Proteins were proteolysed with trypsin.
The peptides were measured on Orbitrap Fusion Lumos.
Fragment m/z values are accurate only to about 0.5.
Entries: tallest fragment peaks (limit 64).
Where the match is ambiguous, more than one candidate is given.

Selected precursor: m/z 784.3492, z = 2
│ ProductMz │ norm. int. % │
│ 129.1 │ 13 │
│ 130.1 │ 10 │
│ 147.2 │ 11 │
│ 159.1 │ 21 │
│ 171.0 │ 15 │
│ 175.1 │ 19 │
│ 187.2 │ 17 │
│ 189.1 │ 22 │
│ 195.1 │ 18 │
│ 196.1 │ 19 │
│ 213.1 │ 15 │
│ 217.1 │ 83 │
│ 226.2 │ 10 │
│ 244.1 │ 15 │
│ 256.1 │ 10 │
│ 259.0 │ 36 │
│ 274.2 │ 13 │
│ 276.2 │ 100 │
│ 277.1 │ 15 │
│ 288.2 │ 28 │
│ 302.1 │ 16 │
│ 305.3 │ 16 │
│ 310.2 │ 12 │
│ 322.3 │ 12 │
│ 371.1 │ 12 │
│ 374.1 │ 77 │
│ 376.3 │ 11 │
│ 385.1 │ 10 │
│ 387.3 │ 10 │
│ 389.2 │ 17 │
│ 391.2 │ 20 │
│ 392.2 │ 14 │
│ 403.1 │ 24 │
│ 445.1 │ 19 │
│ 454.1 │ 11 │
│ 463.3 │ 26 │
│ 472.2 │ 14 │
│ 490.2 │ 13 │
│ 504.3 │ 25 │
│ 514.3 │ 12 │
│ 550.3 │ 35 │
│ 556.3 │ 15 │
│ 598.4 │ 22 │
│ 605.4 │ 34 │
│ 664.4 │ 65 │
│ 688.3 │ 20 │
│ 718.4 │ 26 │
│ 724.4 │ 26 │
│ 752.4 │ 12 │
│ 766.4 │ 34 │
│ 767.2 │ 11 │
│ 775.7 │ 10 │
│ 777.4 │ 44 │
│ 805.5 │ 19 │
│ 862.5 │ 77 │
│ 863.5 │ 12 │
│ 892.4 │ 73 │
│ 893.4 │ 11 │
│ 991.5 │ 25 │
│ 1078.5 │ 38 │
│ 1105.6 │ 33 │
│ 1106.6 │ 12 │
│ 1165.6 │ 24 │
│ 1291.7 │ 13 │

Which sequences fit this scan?
TDADSWDINSSAGTK
Confidence: confident, 99%

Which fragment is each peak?
y(1)-H2O at 129.1, y(1) at 147.2, imm(W) at 159.1, a(2) at 189.1, b(2) at 217.1, b(3) at 288.2, y(3) at 305.3, y(4) at 376.3, b(4)-H2O at 385.1, y(8) 2+ at 389.2, b(4) at 403.1, y(5) at 463.3, b(5)-H2O at 472.2, b(5) at 490.2, y(6) at 550.3, y(7) at 664.4, y(8) at 777.4, y(9) at 892.4, y(9) 13C at 893.4, y(10) at 1078.5, b(10) at 1105.6, b(10) 13C at 1106.6, y(11) at 1165.6

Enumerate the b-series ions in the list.
b2, b3, b4, b5 and b10.

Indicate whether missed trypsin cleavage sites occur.
No site was missed.

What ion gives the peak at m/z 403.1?
m/z 403.1 is identified as b(4), representing the first 4 residues (TDAD), charge 1+.

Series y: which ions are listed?
y1, y3, y4, y5, y6, y7, y8, y9, y10 and y11.